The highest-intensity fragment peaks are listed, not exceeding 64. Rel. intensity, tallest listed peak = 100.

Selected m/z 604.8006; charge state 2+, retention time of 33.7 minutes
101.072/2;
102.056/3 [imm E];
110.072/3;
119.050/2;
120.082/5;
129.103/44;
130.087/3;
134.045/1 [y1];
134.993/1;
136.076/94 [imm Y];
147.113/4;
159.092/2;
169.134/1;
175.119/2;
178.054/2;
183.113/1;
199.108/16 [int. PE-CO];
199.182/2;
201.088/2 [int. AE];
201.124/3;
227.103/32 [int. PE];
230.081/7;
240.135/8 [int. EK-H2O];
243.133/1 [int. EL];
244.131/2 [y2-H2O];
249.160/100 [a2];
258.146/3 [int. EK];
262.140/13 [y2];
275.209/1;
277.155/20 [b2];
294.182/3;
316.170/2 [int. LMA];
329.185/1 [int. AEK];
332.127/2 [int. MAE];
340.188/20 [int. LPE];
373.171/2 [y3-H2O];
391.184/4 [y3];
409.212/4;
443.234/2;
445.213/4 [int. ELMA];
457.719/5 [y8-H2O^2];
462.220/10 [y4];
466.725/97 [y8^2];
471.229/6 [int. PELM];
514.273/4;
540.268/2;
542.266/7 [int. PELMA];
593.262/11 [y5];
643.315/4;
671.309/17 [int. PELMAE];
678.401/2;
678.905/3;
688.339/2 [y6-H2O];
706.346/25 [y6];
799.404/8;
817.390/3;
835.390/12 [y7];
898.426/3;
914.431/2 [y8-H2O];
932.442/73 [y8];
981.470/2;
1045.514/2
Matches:
- YLPELMAEKD | very strong, 99%
Formula: C54H85N11O18S; Precursor mass error: +5.9 ppm; Share of listed intensity explained: 82%; Observed mass: 1207.587 Da; Order taken from the database: Y1-L2

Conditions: Sample source (organism): Homo sapiens. Experimental condition: strain: HUVEC; material: endothelial cell lysate immunoprecipitate; treatment: VEGF; time: 30 min; extract: control IP (mouse IgG); method: nanoLC-MS/MS Q Exactive, label-free DDA. Fragmentation type: HCD.